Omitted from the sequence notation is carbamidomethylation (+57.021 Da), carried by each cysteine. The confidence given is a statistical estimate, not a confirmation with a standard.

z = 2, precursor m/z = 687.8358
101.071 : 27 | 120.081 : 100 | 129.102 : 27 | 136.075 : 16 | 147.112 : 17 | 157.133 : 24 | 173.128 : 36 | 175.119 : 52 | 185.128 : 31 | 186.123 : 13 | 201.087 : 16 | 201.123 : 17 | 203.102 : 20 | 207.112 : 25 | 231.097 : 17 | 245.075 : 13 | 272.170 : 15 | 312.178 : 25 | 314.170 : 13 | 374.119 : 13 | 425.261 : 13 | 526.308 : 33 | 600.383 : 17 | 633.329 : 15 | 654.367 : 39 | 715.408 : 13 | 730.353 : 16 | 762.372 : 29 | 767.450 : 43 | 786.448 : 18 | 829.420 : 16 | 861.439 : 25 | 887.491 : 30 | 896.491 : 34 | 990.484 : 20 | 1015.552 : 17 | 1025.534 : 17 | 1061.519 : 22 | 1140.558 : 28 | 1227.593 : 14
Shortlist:
1) FSDEELQTLHR (confidence 0.99)
Modified residues: none
Monoisotopic mass: 1373.6575 Da
Matched intensity: 49%
From protein: Alpha-2-macroglobulin receptor-associated protein precursor (lrpap1, A0A8M1PJ59)
Residues: 151-161
Organism: Danio rerio
Neutral mass: 1373.657 Da
Assignments: 175.12 y1 | 312.18 y2 | 425.26 y3 | 526.31 y4 | 654.37 y5 | 767.45 y6 | 896.49 y7 | 1025.53 y8 | 1140.56 y9 | 1227.59 y10 | 207.11 a2 | 245.08 DE internal | 374.12 DEE internal | 101.07 Imm-Q | 120.08 Imm-F

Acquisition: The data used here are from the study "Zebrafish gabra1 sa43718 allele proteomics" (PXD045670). The biological material was derived from Danio rerio. Sample details: material: whole brain homogenate. Peptides were produced with trypsin as the protease. The mass spectrometer used for acquisition was Q Exactive.